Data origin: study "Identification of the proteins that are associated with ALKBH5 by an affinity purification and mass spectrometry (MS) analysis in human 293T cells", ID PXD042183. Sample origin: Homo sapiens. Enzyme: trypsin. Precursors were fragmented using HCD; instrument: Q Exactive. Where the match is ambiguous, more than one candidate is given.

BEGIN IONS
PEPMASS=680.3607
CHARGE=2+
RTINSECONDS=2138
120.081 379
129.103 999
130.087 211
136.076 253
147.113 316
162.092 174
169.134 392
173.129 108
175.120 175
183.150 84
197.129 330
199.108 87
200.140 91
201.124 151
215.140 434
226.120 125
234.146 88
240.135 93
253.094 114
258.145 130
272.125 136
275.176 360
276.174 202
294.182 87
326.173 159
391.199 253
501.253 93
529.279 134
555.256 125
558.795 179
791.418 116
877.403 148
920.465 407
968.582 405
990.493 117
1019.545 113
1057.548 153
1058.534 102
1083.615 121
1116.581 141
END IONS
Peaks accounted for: 147.113 -> y1 +K, 294.182 -> y2 +F, 1057.548 -> y9, 529.279 -> y9^2, 555.256 -> b4, 129.103 -> y1-H2O, 130.087 -> y1-NH3, 276.174 -> y2-H2O, 275.176 -> a2, 120.081 -> imm(F), 136.076 -> imm(Y)
Suggested sequence: (+26)-LYHDIAQQAFK (doubtful, 35%)
Measured neutral mass: 1358.707 Da